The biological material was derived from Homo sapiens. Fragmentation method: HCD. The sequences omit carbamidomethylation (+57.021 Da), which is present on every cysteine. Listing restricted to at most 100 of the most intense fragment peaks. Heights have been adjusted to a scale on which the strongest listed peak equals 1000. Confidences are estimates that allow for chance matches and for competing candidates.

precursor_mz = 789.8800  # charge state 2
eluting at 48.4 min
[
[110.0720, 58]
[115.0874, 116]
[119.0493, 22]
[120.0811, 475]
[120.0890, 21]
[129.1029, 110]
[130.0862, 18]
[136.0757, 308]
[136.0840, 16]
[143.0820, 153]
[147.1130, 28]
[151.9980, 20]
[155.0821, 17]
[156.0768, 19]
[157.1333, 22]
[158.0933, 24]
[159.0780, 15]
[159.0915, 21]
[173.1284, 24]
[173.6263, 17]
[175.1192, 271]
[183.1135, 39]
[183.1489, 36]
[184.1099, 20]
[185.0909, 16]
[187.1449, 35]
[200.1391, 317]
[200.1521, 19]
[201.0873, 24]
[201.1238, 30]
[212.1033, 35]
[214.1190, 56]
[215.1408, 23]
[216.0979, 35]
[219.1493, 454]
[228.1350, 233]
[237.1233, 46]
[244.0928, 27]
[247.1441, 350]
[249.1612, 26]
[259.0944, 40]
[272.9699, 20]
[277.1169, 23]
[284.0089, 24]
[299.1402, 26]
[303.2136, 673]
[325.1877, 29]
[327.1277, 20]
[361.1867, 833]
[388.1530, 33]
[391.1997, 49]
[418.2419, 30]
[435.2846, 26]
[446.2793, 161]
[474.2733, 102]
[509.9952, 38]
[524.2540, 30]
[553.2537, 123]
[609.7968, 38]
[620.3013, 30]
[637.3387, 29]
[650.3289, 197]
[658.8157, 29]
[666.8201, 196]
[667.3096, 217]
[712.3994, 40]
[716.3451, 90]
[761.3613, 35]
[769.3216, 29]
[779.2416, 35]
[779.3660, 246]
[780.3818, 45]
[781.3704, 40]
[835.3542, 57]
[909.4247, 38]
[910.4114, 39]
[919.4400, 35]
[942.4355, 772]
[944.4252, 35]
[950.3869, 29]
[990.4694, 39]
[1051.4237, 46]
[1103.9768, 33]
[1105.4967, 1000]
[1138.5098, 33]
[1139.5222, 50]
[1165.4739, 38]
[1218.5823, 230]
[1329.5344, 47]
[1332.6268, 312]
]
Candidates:
#1 FVNIYYETMDKR 0.90
Modifications: none
Calculated mass: 1577.7548 Da
Mass error: -5.9 ppm
Share of listed intensity explained: 77%
Organism: Homo sapiens
Precursor neutral mass: 1577.745 Da
Stretches of unproven order: T8-M9
Identified fragments: 1105.4967 y8, 361.1867 b3, 942.4355 y7, 303.2136 y2, 120.0811 imm(F), 219.1493 a2, 247.1441 b2, 200.1391 internal-NI-CO, 1332.6268 y10, 136.0757 imm(Y), 175.1192 y1, 779.3660 y6, 228.1350 internal-NI, 1218.5823 y9, 650.3289 y5, 666.8201 y10++, 446.2793 a4, 553.2537 y8++, 474.2733 b4, 716.3451 y11++, 214.1190 internal-VN, 391.1997 internal-NIY, 781.3704 precursor-NH3++, 609.7968 y9++, 761.3613 y6-H2O, 620.3013 b5-NH3, 418.2419 y3, 637.3387 b5, 158.0933 y1-NH3